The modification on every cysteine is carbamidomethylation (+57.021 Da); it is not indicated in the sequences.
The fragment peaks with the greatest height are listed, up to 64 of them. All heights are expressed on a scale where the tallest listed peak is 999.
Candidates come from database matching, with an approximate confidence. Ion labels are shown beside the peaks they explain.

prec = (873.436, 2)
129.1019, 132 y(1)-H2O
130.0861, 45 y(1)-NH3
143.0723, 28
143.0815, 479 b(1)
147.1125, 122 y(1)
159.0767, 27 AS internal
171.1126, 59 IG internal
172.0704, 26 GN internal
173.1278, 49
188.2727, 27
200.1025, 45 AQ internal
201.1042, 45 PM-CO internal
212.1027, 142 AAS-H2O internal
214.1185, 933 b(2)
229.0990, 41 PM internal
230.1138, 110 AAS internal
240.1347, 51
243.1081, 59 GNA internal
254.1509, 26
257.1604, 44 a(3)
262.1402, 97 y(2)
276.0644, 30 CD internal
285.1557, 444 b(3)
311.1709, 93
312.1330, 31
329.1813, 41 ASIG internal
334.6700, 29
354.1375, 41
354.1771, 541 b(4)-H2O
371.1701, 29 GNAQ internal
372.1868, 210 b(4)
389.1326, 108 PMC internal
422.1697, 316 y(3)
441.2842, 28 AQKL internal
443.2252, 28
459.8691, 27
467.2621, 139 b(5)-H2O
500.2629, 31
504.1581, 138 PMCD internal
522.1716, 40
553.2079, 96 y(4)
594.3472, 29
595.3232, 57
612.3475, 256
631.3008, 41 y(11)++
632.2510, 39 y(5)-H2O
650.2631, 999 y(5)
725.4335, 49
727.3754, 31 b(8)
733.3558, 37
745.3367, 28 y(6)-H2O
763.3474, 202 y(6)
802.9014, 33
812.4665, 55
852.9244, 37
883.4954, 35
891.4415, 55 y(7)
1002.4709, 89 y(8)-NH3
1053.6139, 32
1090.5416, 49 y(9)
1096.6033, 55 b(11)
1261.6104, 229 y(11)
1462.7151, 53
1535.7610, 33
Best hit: (+43.01)-VAASIGNAQKLPMCDK [almost certain, 99%]
Theoretical neutral mass: 1744.8600 Da | Source protein: PDZ and LIM domain protein 1 (PDLIM1, O00151) | Position in protein: 247-262 | Taxon: Homo sapiens

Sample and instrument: Derived from Homo sapiens. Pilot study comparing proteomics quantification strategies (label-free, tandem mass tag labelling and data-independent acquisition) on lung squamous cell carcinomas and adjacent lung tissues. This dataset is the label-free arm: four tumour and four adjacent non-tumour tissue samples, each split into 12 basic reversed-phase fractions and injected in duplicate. Conditions of this sample: material: lung tissue; clinical group: lung squamous cell carcinoma tumor; method: label-free LC-MS/MS, Q Exactive, basic reversed-phase fractionation; fraction: bRPLC fraction 10. Digestion of the proteins employed trypsin. Spectra were acquired by HCD fragmentation.